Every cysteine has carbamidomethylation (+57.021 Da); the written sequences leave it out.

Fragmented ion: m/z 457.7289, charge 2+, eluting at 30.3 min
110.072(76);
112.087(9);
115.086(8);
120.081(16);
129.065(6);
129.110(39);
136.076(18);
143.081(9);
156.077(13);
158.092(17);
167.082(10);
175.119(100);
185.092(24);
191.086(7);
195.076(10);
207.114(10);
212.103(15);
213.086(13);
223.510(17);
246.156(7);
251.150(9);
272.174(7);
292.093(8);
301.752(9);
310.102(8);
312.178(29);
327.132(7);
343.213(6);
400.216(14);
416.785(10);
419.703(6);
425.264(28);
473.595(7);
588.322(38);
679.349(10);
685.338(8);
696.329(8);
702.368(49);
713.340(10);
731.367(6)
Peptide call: DPNYLHR, secure, 99%
Precursor mass error: +2.9 ppm
Matched intensity: 67%
Cleavages seen: 6 of 6
Measured neutral mass: 913.443 Da
Order not shown by the fragments: none
Assigned peaks:
110.072(76) H immonium;
112.087(9) R-NH3 immonium;
115.086(8) ?;
120.081(16) ?;
129.065(6) ?;
129.110(39) ?;
136.076(18) Y immonium;
143.081(9) ?;
156.077(13) ?;
158.092(17) y1-NH3;
167.082(10) ?;
175.119(100) y1;
185.092(24) a2;
191.086(7) ?;
195.076(10) b2-H2O;
207.114(10) ?;
212.103(15) PN internal;
213.086(13) b2;
223.510(17) ?;
246.156(7) ?;
251.150(9) LH internal;
272.174(7) ?;
292.093(8) ?;
301.752(9) ?;
310.102(8) b3-NH3;
312.178(29) y2;
327.132(7) b3;
343.213(6) ?;
400.216(14) y6++;
416.785(10) ?;
419.703(6) ?;
425.264(28) y3;
473.595(7) ?;
588.322(38) y4;
679.349(10) ?;
685.338(8) y5-NH3;
696.329(8) ?;
702.368(49) y5;
713.340(10) ?;
731.367(6) ?

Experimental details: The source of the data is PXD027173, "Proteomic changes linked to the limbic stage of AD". This one is from Homo sapiens. Sample conditions: material: brain tissue, entorhinal cortex; clinical group: Alzheimer's disease (Braak stage III-IV); extract: NAS-d3 chemical acetylation, unenriched peptides (global proteome and acetylome). The digest was prepared with trypsin. The instrument in this experiment was Q Exactive HF; ions were fragmented by HCD.